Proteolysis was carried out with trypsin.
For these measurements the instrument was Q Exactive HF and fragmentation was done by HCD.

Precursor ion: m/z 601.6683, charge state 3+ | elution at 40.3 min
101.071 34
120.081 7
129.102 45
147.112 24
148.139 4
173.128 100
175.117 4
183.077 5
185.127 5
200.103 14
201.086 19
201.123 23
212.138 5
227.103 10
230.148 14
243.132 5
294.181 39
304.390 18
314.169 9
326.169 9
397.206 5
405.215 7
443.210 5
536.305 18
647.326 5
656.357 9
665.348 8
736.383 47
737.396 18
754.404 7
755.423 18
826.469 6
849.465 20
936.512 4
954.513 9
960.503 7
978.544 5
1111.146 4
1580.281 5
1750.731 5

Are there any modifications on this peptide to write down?
None to report.

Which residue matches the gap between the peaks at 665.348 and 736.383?
gap=71.035; residue=alanine (A); residue mass=71.037

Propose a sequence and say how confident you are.
SLTKPEVAQIAELEFK (confidence 99%)

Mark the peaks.
imm(Q) (101.071), imm(F) (120.081), y1-H2O (129.102), y1 (147.112), a2 (173.128), AE-H2O internal (183.077), IA internal (185.127), AQ internal (200.103), AE internal (201.086), b2 (201.123), TK-H2O internal (212.138), PE internal (227.103), TK internal (230.148), EL internal (243.132), y2 (294.181), IAE internal (314.169), PEV internal (326.169), PEVA internal (397.206), y3-H2O (405.215), AELE internal (443.210), y4 (536.305), y5-H2O (647.326), b6 (656.357), y5 (665.348), y6 (736.383), b7 (755.423), b8 (826.469), y7 (849.465), b9-H2O (936.512), b9 (954.513), y8-NH3 (960.503)

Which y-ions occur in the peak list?
y1, y2, y4, y5, y6 and y7.

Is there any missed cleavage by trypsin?
Zero missed sites.